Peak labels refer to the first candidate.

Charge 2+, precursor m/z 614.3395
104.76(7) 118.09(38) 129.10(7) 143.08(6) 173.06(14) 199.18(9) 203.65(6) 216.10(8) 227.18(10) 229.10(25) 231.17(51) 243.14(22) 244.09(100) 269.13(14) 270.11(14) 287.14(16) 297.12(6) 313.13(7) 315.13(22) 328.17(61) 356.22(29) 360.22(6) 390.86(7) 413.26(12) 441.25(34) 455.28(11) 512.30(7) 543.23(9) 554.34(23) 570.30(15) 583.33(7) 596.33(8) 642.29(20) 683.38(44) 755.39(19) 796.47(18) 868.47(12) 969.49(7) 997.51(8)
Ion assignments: y1 +V at 118.09, y2 +L at 231.17, y3 +E at 360.22, b2 +GD at 173.06, b3 +A at 244.09, b4 +A at 315.13, b6 +PM at 543.23, b7 +V at 642.29, b8 +I at 755.39, b9 +L at 868.47, b10 +E at 997.51, y4-H2O at 455.28, b4-H2O at 297.12, a3 at 216.10, a4 at 287.14, int AA at 143.08, int IL-CO at 199.18, int IL at 227.18, int PM at 229.10, int LE at 243.14, int PMV at 328.17, int ILE at 356.22, int PMVIL at 554.34, int PMVILE at 683.38
Peptide: GDAAPMVILELV
Conf.: confident
Competing matches: none in contention
Formula: C55H94N12O17S
Precursor mass error: +5.2 ppm
Bond coverage: 9 of 11
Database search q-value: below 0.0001
Neutral mass: 1226.664 Da
Residues the ladder does not order: G1-D2, P5-M6

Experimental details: The sample material stems from Desulfofundulus sp. TPOSR. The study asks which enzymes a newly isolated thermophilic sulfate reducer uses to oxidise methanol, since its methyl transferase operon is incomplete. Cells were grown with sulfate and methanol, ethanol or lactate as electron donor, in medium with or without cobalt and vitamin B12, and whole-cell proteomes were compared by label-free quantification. The sample: strain: TPOSR (DSM 110707); genome: GCF_011393055.1; material: cells; treatment: lactate (20 mM) as electron donor; time: mid-exponential phase. Digestion enzyme: trypsin. Instrument: Orbitrap Exploris 480; fragmentation: HCD.